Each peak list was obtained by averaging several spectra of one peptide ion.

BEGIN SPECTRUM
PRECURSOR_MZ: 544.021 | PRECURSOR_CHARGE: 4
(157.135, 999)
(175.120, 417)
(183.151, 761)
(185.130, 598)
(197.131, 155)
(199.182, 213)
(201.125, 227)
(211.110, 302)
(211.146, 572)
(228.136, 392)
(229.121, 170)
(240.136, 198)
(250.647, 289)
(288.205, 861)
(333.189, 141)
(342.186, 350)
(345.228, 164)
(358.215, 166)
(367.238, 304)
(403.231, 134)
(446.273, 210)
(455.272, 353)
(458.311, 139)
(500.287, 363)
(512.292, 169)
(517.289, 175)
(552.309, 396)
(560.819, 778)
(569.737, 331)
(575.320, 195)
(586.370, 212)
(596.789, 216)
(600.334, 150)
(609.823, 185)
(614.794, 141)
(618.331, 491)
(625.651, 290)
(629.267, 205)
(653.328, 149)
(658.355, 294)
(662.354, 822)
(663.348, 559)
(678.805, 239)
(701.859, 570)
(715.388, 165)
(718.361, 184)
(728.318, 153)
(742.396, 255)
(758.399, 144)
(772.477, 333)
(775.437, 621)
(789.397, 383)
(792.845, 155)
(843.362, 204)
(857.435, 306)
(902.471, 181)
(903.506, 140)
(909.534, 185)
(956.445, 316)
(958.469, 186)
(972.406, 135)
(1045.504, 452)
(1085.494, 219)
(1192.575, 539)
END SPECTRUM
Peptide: AGKITEQEAQEM(ox)VDHLVMK
Confidence: 50%
Next best: AGKITEQEAQEMVDHLVM(ox)K (10%)
Peaks accounted for, assuming the first:
742.40,y6
600.33,b6
857.44,b8
614.79,y10-NH3++
843.36,y14-NH3++
240.14,b3-NH3

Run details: Source species: Escherichia coli. The technique used to fragment the peptides was HCD.